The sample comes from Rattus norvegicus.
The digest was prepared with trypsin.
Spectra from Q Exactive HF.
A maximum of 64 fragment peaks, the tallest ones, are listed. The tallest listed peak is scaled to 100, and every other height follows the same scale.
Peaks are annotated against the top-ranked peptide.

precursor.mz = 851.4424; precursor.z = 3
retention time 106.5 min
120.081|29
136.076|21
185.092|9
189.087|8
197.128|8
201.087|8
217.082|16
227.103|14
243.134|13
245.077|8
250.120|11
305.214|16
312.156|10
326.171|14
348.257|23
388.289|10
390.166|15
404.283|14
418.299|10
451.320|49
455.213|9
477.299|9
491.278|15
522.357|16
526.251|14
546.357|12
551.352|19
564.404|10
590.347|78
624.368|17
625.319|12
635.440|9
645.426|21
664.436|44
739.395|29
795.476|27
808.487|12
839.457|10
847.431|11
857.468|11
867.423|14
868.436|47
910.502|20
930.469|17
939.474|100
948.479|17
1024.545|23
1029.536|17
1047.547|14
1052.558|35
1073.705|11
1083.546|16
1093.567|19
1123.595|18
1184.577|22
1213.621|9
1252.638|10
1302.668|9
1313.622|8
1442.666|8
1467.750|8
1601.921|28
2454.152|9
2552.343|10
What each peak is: imm(F) 120.081, y(2)-H2O 243.134, intact tag 305.214, b(2) 491.278, b(3) 590.347, b(5) 847.431, b(6)-H2O 930.469, b(6) 948.479, b(7)-H2O 1029.536, b(7) 1047.547, b(10)-H2O 1302.668, b(11) 1467.750
Ranked matches:
1) (+304.21)-GEVPC(+57.02)TVTTAFPLDEAVLSEL, 90%
Calculated mass: 2551.3052 Da
Precursor mass error: +0.1 ppm
Matched intensity: 21%
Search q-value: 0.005
Precursor neutral mass: 2551.305 Da
Order taken from the database: G1-E2, P4-C5, T8-F11, P12-L21